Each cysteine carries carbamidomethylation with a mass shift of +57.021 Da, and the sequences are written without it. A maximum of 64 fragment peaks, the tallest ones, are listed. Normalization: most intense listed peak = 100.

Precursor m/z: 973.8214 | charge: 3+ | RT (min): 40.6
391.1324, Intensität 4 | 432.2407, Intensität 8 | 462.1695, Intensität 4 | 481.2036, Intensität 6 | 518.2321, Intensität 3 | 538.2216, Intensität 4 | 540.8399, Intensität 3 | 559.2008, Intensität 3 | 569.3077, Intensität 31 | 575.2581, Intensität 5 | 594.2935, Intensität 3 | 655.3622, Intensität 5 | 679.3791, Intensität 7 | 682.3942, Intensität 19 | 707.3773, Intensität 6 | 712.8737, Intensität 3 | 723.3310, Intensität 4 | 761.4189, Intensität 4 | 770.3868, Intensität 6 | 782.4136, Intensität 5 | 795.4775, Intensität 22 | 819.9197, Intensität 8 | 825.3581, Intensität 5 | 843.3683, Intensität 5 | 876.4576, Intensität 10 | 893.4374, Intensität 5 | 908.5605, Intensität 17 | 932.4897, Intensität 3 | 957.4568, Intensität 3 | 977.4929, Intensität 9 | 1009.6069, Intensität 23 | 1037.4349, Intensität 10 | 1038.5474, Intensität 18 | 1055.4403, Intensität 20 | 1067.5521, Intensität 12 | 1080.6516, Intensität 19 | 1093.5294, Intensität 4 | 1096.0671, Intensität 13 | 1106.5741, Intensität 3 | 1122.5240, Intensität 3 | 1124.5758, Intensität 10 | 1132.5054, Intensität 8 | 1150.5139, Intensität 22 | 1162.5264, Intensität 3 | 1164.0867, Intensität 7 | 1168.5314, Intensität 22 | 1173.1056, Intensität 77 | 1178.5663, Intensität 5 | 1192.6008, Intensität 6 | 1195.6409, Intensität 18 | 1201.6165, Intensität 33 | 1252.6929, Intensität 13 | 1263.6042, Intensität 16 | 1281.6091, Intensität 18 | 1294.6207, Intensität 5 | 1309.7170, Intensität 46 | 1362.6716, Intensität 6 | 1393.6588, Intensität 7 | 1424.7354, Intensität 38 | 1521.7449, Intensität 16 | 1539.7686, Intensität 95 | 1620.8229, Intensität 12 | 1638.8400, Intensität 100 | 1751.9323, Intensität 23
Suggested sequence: ALDW(diox)GPGGGPDLIVDDGGDATLLIHEGVK (85%); none of these (15%)
Modifications: dioxidation on W4
Molecular formula: C128H199N33O45
Mass error: +4.3 ppm
Share of listed intensity explained: 85%
Backbone bonds with an ion: 20 of 28
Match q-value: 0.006
Measured neutral mass: 2918.442 Da
Order not shown by the fragments: A1-W4, P10-D11, G18-D19, E26-K29
Fragment matches: 432.2407 = y4, 481.2036 = PGGGPD internal, 518.2321 = b4, 569.3077 = y5, 655.3622 = y13 2+, 682.3942 = y6, 712.8737 = y14 2+, 770.3868 = y15 2+, 795.4775 = y7, 819.9197 = y16 2+, 825.3581 = b9-H2O, 843.3683 = b9, 876.4576 = y17 2+, 908.5605 = y8, 1009.6069 = y9, 1037.4349 = b11-H2O, 1055.4403 = b11, 1067.5521 = y21 2+, 1080.6516 = y10, 1096.0671 = y22 2+, 1124.5758 = y23 2+, 1150.5139 = b12-H2O, 1164.0867 = y24-H2O 2+, 1168.5314 = b12, 1173.1056 = y24 2+, 1192.6008 = y25-H2O 2+, 1201.6165 = y25 2+, 1252.6929 = y12, 1263.6042 = b13-H2O, 1281.6091 = b13, 1309.7170 = y13, 1362.6716 = b14-H2O, 1424.7354 = y14, 1521.7449 = y15-H2O, 1539.7686 = y15, 1620.8229 = y16-H2O, 1638.8400 = y16, 1751.9323 = y17

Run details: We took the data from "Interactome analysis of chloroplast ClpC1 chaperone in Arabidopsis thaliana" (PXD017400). This one is from Arabidopsis thaliana. Recorded for this sample: material: rosette leaf, StrepTactin affinity eluate. The proteins were cleaved with trypsin. The peptides were measured on Q Exactive.